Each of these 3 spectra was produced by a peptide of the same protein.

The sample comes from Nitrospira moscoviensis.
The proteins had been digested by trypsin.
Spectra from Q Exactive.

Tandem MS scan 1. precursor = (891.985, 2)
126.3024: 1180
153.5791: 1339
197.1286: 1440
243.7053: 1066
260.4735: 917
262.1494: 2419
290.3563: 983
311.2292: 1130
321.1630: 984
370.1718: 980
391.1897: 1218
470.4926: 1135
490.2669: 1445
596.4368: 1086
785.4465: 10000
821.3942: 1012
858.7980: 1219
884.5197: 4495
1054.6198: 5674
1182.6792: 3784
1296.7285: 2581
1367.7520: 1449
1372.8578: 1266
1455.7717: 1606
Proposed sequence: AAVSSANGAGLVPVVVESR
Confidence: confident, 99%
Labelled peaks: 262.1494: y2, 391.1897: y3, 490.2669: y4, 785.4465: y7, 884.5197: y8, 1054.6198: y10, 1182.6792: y12, 1296.7285: y13, 1367.7520: y14, 197.1286: internal VP

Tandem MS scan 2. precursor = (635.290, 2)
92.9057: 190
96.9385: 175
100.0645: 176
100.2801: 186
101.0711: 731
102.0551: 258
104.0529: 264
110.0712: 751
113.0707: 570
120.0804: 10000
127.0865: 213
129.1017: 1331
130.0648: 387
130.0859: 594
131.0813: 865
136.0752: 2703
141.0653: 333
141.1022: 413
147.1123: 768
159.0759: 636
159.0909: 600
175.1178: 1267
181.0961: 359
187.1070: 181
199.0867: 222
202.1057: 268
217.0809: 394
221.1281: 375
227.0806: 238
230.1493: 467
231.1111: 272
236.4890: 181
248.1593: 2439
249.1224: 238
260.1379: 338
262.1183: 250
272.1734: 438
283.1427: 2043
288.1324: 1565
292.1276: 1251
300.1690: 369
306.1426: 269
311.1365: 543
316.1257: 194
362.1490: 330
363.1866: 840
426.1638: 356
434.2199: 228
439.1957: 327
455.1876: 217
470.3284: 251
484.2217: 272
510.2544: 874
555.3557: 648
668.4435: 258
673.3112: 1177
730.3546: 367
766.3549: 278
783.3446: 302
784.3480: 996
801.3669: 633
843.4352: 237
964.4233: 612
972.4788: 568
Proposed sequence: GTFYQYFDTK
Confidence: confident, 99%
Labelled peaks: 147.1123: y1, 248.1593: y2, 363.1866: y3, 510.2544: y4, 673.3112: y5, 801.3669: y6, 964.4233: y7, 159.0759: b2, 306.1426: b3, 129.1017: y1-H2O, 130.0859: y1-NH3, 230.1493: y2-H2O, 784.3480: y6-NH3, 141.0653: b2-H2O, 288.1324: b3-H2O, 131.0813: a2, 217.0809: internal DT, 221.1281: internal TF-CO, 231.1111: internal TF-H2O, 249.1224: internal TF, 283.1427: internal FY-CO, 292.1276: internal YQ, 311.1365: internal FY, 426.1638: internal YFD, 439.1957: internal FYQ, 455.1876: internal YQY, 101.0711: Imm-Q, 120.0804: Imm-F, 136.0752: Imm-Y

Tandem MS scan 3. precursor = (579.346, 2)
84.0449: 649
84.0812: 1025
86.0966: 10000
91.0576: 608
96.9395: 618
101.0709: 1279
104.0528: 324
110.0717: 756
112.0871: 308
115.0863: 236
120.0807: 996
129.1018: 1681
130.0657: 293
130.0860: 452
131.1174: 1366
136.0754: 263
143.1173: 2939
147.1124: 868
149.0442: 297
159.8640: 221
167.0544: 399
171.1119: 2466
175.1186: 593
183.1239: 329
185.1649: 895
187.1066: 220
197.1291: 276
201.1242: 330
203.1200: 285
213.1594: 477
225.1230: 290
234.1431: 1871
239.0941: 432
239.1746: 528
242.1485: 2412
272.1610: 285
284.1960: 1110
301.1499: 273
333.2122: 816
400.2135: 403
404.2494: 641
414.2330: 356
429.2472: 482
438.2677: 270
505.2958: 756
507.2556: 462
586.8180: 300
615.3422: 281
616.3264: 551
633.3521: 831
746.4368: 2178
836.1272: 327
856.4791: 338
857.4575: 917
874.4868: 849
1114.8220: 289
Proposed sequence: GLLQLQTAVSK
Confidence: confident, 99%
Labelled peaks: 147.1124: y1, 234.1431: y2, 333.2122: y3, 404.2494: y4, 505.2958: y5, 633.3521: y6, 746.4368: y7, 874.4868: y8, 171.1119: b2, 284.1960: b3, 129.1018: y1-H2O, 130.0860: y1-NH3, 615.3422: y6-H2O, 616.3264: y6-NH3, 856.4791: y8-H2O, 143.1173: a2, 187.1066: internal VS, 242.1485: internal LQ, 272.1610: internal TAV, 301.1499: internal QTA, 414.2330: internal LQTA, 84.0449: Imm-Q-NH3, 84.0812: Imm-K-NH3, 86.0966: Imm-L/I, 101.0709: Imm-Q

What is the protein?
HTH tetR-type domain-containing protein (NITMOv2_3878, A0A0K2GH27).

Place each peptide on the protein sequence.
GTFYQYFDTK (55-64), AAVSSANGAGLVPVVVESR (85-103), GLLQLQTAVSK (122-132).

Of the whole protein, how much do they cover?
That is 40 of 209 residues, so 19%.